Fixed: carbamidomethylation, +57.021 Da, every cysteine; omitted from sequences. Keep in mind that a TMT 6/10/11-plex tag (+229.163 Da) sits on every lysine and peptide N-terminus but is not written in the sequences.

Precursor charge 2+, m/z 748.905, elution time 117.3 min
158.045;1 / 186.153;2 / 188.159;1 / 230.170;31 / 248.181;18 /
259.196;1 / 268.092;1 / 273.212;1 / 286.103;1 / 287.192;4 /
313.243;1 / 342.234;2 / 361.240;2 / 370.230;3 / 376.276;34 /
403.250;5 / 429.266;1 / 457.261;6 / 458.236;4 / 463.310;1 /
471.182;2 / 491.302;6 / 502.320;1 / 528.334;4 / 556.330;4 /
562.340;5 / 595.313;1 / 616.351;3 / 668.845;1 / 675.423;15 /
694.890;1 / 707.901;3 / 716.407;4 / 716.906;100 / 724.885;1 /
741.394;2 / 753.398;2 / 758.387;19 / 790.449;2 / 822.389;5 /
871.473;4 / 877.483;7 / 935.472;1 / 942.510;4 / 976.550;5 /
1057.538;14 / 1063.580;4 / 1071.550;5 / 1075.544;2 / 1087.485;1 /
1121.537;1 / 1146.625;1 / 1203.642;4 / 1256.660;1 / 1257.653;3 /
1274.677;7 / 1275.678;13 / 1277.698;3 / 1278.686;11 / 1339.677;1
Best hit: GM(ox)SVSDLADK
Match probability: 0.99
Competing matches: none in contention
Modifications: oxidation on M2; Elemental formula: C57[13C]8H111N13[15N]2O22S; Monoisotopic mass: 1495.7958 Da; Explained intensity: 70%; Organism: Homo sapiens; Observed mass: 1495.795 Da; Residues the ladder does not order: none
Annotation:
376.276  y1
491.302  y2
562.340  y3
675.423  y4
790.449  y5
877.483  y6
976.550  y7
1063.580  y8
287.192  b1
822.389  b6
935.472  b7
1121.537  b9
1146.625  y9-CH4SO
370.230  b2-CH4SO
457.261  b3-CH4SO
556.330  b4-CH4SO
758.387  b6-CH4SO
871.473  b7-CH4SO
942.510  b8-CH4SO
1057.538  b9-CH4SO
259.196  a1
716.906  p-CH4SO++
230.170  cleaved tag

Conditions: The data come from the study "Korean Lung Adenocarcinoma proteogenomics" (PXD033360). The specimen is from Homo sapiens. The proteins underwent trypsin digestion. The peptide ions were fragmented by HCD; the mass spectrometer was Q Exactive.